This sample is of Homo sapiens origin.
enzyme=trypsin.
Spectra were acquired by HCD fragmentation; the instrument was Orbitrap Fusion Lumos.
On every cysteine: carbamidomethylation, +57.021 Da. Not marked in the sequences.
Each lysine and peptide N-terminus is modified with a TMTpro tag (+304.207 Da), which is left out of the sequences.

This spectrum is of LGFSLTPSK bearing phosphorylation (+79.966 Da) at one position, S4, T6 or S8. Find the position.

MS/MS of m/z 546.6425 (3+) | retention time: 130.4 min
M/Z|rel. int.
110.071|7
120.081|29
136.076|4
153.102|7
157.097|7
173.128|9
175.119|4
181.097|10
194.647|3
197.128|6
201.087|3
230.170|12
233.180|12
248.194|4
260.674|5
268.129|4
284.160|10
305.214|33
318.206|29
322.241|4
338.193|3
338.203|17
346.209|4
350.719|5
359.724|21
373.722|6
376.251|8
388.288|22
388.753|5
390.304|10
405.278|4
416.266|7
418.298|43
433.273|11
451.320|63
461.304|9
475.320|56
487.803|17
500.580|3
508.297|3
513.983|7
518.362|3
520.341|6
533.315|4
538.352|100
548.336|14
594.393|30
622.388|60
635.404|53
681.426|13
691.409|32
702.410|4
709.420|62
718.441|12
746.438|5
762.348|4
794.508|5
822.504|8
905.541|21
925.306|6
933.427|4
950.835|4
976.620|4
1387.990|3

The site is T6, and the peptide is written LGFSLT[+79.9663]PSK. The site that agrees with b4 at 709.420 and b5 at 822.504 is T6 and not S4. On the basis of y3^2 at 318.206, y2 at 538.352 and y3 at 635.404, the site that fits is T6, not S8.

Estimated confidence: 99%
Assigned peaks: 538.352 (y2) | 451.320 (y1) | 709.420 (b4) | 622.388 (b3) | 475.320 (b2) | 635.404 (y3) | 418.298 (b1) | 305.214 (whole tag) | 691.409 (b4-H2O) | 594.393 (a3) | 318.206 (y3^2) | 120.081 (immonium F) | 359.724 (y4-H3PO4^2) | 905.541 (b6-H3PO4) | 681.426 (a4) | 718.441 (y4-H3PO4) | 390.304 (a1) | 822.504 (b5) | 416.266 (y5-H3PO4^2) | 513.983 (parent-H3PO4^3) | 520.341 (y2-H2O) | 260.674 (y2-H2O^2) | 794.508 (a5) | 533.315 (y7-H3PO4^2)